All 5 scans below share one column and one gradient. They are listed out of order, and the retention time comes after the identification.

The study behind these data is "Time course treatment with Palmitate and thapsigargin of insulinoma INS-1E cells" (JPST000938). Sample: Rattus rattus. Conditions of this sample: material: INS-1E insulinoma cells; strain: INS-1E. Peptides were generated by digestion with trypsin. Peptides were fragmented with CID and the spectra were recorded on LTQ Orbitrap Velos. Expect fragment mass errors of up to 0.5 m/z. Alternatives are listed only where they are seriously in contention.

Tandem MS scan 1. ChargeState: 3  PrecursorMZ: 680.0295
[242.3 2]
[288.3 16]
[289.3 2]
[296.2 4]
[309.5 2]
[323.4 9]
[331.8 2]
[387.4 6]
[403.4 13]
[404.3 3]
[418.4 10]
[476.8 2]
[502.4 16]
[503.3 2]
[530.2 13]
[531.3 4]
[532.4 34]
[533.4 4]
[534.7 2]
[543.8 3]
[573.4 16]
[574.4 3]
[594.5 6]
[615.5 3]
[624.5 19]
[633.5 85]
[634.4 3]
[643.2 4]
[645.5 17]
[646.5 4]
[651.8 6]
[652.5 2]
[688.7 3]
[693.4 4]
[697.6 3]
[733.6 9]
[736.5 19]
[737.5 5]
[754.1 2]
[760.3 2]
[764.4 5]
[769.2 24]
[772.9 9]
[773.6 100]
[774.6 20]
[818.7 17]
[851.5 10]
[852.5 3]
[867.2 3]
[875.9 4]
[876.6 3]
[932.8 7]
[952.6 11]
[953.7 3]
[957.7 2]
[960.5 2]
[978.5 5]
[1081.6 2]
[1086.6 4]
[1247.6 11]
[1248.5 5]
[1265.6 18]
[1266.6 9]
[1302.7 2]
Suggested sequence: (itraq8)-LNIQPSETDYAVDIR 0.99
Assigned peaks:
y2 288.3
b3^2 323.4
y3 403.4
y3 isotope 404.3
b1 418.4
y4 502.4
y4 isotope 503.3
b2 532.4
b2 isotope 533.4
b7^2 543.8
y5 573.4
y5 isotope 574.4
b8^2 594.5
y11-18^2 624.5
y11^2 633.5
b3 645.5
b3 isotope 646.5
b9^2 651.8
y12^2 697.6
b10^2 733.6
y6 736.5
y6 isotope 737.5
b11^2 769.2
b4 773.6
b4 isotope 774.6
b12^2 818.7
y7 851.5
y7 isotope 852.5
b13^2 875.9
b14^2 932.8
y8 952.6
y8 isotope 953.7
b6 957.7
y9 1081.6
b7 1086.6
y11 1265.6
y11 isotope 1266.6
b9 1302.7
Eluted at 65.8 min

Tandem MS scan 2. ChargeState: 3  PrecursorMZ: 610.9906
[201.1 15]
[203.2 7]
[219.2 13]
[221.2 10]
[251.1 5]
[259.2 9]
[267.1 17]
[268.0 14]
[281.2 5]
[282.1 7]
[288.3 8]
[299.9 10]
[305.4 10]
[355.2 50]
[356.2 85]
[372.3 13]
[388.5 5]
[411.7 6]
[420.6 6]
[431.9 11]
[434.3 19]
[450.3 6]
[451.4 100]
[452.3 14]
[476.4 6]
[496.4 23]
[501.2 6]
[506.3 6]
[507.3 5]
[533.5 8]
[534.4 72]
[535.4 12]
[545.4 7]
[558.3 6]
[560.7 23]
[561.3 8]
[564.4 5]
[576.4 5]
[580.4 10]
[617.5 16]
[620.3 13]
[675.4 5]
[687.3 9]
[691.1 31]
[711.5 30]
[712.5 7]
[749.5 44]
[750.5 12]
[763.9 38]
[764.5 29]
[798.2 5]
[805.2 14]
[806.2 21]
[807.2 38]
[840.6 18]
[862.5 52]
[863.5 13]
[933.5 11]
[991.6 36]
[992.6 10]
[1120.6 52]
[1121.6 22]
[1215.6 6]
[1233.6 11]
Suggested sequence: (itraq8)-EGEELEELM(ox)K(itraq8) 0.99
Assigned peaks:
y2^2 299.9
y3^2 356.2
b5^2 431.9
b1 434.3
y1 451.4
y1 isotope 452.3
y5-18^2 476.4
b6^2 496.4
b7^2 560.7
y2-18 580.4
b8^2 617.5
b3 620.3
b9^2 691.1
y3 711.5
y3 isotope 712.5
b4 749.5
b4 isotope 750.5
y4 840.6
b5 862.5
b5 isotope 863.5
b6 991.6
b6 isotope 992.6
b7 1120.6
b7 isotope 1121.6
b8-18 1215.6
b8 1233.6
Eluted at 55.0 min

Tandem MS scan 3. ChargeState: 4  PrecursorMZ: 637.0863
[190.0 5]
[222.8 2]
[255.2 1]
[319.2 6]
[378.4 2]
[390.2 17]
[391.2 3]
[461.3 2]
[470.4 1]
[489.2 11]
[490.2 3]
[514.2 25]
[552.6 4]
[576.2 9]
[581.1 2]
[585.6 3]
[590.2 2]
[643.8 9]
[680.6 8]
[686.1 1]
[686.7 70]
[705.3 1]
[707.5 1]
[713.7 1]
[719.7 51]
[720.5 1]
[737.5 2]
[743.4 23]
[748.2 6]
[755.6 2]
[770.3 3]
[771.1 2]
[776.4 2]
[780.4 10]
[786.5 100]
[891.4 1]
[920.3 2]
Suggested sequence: (ac)-M(ox)EAVESDADPK(itraq8)AAIPVDLRR 0.99
Assigned peaks:
b1 190.0
b2 319.2
y6^2 378.4
b3 390.2
b3 isotope 391.2
b4 489.2
b4 isotope 490.2
y11^3 514.2
y13^3 576.2
y15^3 643.8
y16-18^3 680.6
y16^3 686.7
y17^3 719.7
y18^3 743.4
y11^2 770.3
y19^3 786.5
Eluted at 60.7 min

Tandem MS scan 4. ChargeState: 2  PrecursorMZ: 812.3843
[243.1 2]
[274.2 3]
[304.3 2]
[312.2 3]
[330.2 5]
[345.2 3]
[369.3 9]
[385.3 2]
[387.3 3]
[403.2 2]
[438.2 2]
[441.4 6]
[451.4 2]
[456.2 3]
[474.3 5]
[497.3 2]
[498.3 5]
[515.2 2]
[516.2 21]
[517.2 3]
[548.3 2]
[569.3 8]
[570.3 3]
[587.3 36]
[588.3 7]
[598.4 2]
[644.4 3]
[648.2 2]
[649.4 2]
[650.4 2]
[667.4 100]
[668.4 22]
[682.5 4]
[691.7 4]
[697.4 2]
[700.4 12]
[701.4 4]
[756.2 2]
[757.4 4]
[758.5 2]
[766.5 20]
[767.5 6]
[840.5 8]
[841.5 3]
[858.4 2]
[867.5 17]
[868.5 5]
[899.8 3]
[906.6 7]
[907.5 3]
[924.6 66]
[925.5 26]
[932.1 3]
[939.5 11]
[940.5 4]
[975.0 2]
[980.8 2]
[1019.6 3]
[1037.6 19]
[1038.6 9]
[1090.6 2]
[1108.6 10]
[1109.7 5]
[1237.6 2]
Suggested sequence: (ac)-AESGEALGTVPEHER 0.99
Assigned peaks:
b2 243.1
b3-18 312.2
b3 330.2
b4-18 369.3
b4 387.3
y3 441.4
b5-18 498.3
b5 516.2
b5 isotope 517.2
b6-18 569.3
b6 587.3
b6 isotope 588.3
y5-17 650.4
y5 667.4
y5 isotope 668.4
b7 700.4
b7 isotope 701.4
b8 757.4
b8 isotope 758.5
y6 766.5
y6 isotope 767.5
b9-18 840.5
b9-18 isotope 841.5
b9 858.4
y7 867.5
y7 isotope 868.5
y8-18 906.6
y8 924.6
y8 isotope 925.5
b10-18 939.5
y9-18 1019.6
y9 1037.6
y9 isotope 1038.6
y10 1108.6
y10 isotope 1109.7
Eluted at 43.9 min

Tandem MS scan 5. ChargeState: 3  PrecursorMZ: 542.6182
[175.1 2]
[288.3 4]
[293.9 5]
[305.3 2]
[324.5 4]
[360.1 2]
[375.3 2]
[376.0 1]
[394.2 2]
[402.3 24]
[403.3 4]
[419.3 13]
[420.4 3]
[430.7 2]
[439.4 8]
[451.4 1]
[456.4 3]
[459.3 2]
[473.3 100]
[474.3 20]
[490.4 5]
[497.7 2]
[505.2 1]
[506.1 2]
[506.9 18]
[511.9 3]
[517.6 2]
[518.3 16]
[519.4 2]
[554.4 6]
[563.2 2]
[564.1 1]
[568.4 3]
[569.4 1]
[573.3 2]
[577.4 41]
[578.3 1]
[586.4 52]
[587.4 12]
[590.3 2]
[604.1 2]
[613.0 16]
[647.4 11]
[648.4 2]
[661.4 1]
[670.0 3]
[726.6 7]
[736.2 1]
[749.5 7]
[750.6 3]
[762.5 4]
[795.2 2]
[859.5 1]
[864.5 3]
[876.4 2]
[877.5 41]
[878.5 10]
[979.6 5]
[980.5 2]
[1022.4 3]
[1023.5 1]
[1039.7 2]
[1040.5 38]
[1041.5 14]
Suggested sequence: (itraq8)-NVEDDYIANLR 0.99
Assigned peaks:
y2 288.3
y5^2 293.9
y6^2 375.3
y3 402.3
y3 isotope 403.3
b1 419.3
b1 isotope 420.4
b5^2 439.4
y4-17 456.4
y4 473.3
y4 isotope 474.3
b6-18^2 511.9
b2 518.3
b2 isotope 519.4
b7^2 577.4
y5 586.4
y5 isotope 587.4
b8^2 613.0
b3 647.4
b3 isotope 648.4
b9^2 670.0
b10^2 726.6
y6 749.5
y6 isotope 750.6
b4 762.5
y7 864.5
b5 877.5
b5 isotope 878.5
y8 979.6
y8 isotope 980.5
b6-18 1022.4
b6 1040.5
b6 isotope 1041.5
Eluted at 60.6 min